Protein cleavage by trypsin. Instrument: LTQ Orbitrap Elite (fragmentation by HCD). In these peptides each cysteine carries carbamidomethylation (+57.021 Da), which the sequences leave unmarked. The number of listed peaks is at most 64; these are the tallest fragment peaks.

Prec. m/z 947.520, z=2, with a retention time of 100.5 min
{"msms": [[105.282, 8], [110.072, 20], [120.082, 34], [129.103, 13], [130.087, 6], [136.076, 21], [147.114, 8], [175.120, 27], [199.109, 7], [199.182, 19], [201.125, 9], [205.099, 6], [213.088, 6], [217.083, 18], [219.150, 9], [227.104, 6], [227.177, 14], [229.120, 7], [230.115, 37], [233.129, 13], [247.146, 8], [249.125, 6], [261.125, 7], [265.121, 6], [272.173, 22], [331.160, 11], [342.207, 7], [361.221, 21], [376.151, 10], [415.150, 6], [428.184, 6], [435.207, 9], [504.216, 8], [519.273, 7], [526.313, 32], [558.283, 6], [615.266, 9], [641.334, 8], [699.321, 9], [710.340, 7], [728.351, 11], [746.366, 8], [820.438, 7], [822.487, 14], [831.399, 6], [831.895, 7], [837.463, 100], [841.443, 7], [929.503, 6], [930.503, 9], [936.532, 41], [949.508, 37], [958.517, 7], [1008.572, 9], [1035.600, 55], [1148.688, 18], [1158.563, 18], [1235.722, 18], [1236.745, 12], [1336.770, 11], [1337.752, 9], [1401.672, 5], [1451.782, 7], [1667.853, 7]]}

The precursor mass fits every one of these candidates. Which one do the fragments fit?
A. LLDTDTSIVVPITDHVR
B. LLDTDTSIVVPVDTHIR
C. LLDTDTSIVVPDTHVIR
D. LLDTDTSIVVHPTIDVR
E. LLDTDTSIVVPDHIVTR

Answer: B
Ion types: b and y; matched: 14 for A, 16 for B, 14 for C, 14 for D and 14 for E.

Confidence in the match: 99%
Peak assignments: 837.463 [y7], 1035.600 [y9], 936.532 [y8], 526.313 [y4], 175.120 [y1], 110.072 [imm(H)], 199.182 [a2], 217.083 [internal DT], 1148.688 [y10], 1235.722 [y11], 227.177 [b2], 1336.770 [y12], 728.351 [b7-H2O], 201.125 [internal SI], 746.366 [b7], 641.334 [y5], 1451.782 [y13], 229.120 [internal LD], 342.207 [b3], 1667.853 [y15], 841.443 [b8-H2O], 820.438 [y7-NH3], 958.517 [b9], 558.283 [b5]